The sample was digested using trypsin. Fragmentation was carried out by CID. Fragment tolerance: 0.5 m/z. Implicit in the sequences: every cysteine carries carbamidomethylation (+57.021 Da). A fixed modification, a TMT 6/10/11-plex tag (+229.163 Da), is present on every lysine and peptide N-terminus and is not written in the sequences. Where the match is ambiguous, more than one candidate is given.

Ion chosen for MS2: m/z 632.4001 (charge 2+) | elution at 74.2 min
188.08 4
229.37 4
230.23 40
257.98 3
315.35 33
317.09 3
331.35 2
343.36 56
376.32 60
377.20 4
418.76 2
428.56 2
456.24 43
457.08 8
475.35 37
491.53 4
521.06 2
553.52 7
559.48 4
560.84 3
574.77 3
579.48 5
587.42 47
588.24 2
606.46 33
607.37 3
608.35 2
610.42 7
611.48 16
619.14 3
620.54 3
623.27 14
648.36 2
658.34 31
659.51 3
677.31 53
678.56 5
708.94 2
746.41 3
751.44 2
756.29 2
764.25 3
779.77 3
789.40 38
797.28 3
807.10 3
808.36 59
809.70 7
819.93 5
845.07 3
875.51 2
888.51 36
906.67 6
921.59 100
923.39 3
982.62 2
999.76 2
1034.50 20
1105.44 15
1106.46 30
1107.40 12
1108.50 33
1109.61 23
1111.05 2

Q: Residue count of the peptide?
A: Number of residues: 7.

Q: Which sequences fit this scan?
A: IIMAMVK
Est. probability: 99%

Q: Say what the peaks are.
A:
315.35: a1
343.36: b1
376.32: y1
377.20: y1 M+1
456.24: b2
457.08: b2 M+1
475.35: y2
559.48: a3
587.42: b3
588.24: b3 M+1
606.46: y3
607.37: y3 M+1
623.27: precursor-H2O++
658.34: b4
659.51: b4 M+1
677.31: y4
789.40: b5
808.36: y5
888.51: b6
921.59: y6

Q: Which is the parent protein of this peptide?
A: Adenylosuccinate lyase (ADSL, P30566, Homo sapiens), residues 385 to 391; it is shared, with other genes numbering 1.

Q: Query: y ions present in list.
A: y1, y2, y3, y4, y5 and y6.

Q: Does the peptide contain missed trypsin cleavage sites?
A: No missed cleavages.